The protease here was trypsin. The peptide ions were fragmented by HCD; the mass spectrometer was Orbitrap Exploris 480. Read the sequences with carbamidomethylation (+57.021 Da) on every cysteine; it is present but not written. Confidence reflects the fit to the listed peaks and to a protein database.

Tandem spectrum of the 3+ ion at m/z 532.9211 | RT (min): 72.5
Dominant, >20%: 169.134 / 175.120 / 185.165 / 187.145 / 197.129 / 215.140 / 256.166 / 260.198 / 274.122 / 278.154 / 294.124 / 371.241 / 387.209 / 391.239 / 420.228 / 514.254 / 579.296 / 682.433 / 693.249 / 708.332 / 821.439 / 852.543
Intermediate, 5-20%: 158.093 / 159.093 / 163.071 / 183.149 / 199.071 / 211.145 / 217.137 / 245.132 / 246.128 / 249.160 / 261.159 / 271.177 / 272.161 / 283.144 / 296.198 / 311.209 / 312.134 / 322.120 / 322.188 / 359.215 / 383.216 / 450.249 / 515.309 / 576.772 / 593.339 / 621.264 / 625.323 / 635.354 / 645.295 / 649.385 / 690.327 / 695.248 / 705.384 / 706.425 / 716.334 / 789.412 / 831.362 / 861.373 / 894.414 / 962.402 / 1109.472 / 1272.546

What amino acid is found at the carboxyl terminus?
The residue is arginine (R).

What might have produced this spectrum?
1. KPVYFMDAMMHAR (99%)

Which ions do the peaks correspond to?
158.093 = y1-17, 175.120 = y1, 383.216 = y3, 514.254 = y4, 635.354 = b5, 645.295 = y5, 716.334 = y6, 831.362 = y7, 962.402 = y8, 1109.472 = y9, 1272.546 = y10

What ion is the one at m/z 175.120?
What appears at m/z 175.120 is y1, namely the last residue (R), charge 1+.

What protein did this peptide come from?
Peptidase M14 domain-containing protein (A0A8R2R590), residues 176 to 188.

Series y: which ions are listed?
y1, y3, y4, y5, y6, y7, y8, y9 and y10.

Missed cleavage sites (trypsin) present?
No missed sites.